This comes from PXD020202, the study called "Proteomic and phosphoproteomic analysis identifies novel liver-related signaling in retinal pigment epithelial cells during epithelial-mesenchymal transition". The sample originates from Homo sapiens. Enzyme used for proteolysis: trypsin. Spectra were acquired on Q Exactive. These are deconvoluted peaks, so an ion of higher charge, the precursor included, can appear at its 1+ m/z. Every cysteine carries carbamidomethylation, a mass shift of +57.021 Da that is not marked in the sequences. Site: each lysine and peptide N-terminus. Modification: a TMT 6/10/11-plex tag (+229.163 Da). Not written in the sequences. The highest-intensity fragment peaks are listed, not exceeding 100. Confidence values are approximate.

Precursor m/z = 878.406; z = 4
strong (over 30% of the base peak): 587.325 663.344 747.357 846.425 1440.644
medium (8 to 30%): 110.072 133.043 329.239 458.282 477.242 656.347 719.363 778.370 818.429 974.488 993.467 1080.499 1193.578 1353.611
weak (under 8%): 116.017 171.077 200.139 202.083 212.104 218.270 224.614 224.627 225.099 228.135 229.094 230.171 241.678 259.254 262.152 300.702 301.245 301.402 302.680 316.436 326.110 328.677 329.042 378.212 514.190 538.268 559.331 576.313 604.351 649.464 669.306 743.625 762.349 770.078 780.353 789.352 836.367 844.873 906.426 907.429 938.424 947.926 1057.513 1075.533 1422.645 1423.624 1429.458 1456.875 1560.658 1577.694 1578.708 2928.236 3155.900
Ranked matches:
1. VEECVQTSNNNISTQHSCLSSQDSVNTSR [firm, 99%]
Chemical formula: C135[13C]4H229N44[15N]O57S2; Theoretical neutral mass: 3509.5950 Da; Share of listed intensity explained: 86%; Backbone bonds with an ion: 19 of 28; Protein: Cordon-bleu protein-like 1 (COBLL1, Q53SF7); Position in protein: 627-655; Taxon: Homo sapiens; Precursor neutral mass: 3509.595 Da
Matched peaks: {"110.072": "H immonium", "133.043": "C(cam) immonium", "200.139": "VQ-CO internal", "202.083": "SN internal", "225.099": "HS internal", "228.135": "VQ internal", "229.094": "NN internal", "230.171": "whole tag", "262.152": "y2", "301.245": "a1", "329.239": "b1", "458.282": "b2", "477.242": "y4", "559.331": "a3", "576.313": "y5", "587.325": "b3", "663.344": "y6", "719.363": "a4", "747.357": "b4", "778.370": "y7", "780.353": "y14-H2O²⁺", "789.352": "y14²⁺", "818.429": "a5", "844.873": "y15-NH3²⁺", "846.425": "b5", "906.426": "y8", "907.429": "y8 iso1", "938.424": "y17-H2O²⁺", "974.488": "b6", "993.467": "y9", "1057.513": "b7-H2O", "1075.533": "b7", "1080.499": "y10", "1193.578": "y11", "1353.611": "y12", "1423.624": "y13-NH3", "1440.644": "y13", "1577.694": "y14", "1578.708": "y14 iso1"}